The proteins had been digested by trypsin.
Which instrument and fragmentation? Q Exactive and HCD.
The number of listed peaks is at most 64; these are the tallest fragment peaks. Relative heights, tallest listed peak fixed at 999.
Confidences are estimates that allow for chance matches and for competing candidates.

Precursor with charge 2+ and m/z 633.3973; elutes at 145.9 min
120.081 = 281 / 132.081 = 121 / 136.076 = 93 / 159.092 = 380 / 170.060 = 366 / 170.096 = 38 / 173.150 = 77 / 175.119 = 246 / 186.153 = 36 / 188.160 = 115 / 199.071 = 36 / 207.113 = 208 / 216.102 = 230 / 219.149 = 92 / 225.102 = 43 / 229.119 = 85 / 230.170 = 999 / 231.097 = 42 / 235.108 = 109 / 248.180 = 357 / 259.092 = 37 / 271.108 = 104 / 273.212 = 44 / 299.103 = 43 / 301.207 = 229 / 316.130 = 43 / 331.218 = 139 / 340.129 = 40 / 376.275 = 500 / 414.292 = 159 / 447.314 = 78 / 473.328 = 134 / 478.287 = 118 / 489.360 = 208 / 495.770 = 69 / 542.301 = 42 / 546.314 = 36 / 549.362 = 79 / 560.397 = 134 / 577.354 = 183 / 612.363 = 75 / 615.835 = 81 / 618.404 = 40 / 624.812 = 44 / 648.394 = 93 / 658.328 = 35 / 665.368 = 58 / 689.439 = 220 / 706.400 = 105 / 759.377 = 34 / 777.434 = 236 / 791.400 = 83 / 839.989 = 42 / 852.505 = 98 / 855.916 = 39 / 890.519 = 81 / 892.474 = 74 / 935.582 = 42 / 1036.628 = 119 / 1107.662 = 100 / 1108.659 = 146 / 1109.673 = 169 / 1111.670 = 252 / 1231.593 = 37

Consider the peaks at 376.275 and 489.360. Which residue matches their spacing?
The match is leucine or isoleucine (L/I): gap 113.085, residue mass 113.084.

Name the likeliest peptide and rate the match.
(+229.16)-ALYEALK(+229.16), 0.90 / (+229.16)-ALYEAIK(+229.16), 0.10
I/L variants: identical fragment masses.

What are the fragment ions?
m/z 376.275: y1
m/z 489.360: y2
m/z 560.397: y3
m/z 689.439: y4
m/z 852.505: y5
m/z 301.207: b1
m/z 414.292: b2
m/z 577.354: b3
m/z 706.400: b4
m/z 777.434: b5
m/z 890.519: b6
m/z 273.212: a1
m/z 549.362: a3
m/z 136.076: immonium Y
m/z 230.170: intact tag

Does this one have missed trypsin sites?
Missed cleavages: none.

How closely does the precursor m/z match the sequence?
Error in ppm: +0.3 (calculated m/z 633.3971).

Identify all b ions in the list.
b1, b2, b3, b4, b5 and b6.

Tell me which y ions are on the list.
y1, y2, y3, y4 and y5.